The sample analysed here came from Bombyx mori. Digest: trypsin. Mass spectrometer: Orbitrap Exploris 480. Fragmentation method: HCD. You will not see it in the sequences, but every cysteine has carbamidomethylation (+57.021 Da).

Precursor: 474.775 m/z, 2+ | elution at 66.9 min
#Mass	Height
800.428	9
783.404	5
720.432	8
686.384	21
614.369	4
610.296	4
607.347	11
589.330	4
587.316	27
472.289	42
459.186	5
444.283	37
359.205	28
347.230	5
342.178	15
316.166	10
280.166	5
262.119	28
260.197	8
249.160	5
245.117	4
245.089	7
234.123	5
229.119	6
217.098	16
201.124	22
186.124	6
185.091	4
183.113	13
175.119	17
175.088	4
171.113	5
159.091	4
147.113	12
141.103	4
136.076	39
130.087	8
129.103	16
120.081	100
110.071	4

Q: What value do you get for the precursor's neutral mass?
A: The value is 947.535 Da, the product of (m/z − 1.00728) and 2.

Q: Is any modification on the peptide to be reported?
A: Modifications to report: none.

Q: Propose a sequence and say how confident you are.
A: EVLYPSLK
Match probability: 0.99

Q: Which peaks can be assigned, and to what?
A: 136.076 = imm(Y); 444.283 = y4; 201.124 = a2; 129.103 = y1-H2O; 147.113 = y1; 607.347 = y5; 720.432 = y6; 130.087 = y1-NH3; 260.197 = y2; 229.119 = b2; 347.230 = y3; 589.330 = y5-H2O

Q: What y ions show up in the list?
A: y1, y2, y3, y4, y5 and y6.

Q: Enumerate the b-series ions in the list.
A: b2.

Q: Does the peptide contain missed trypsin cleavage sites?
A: Zero.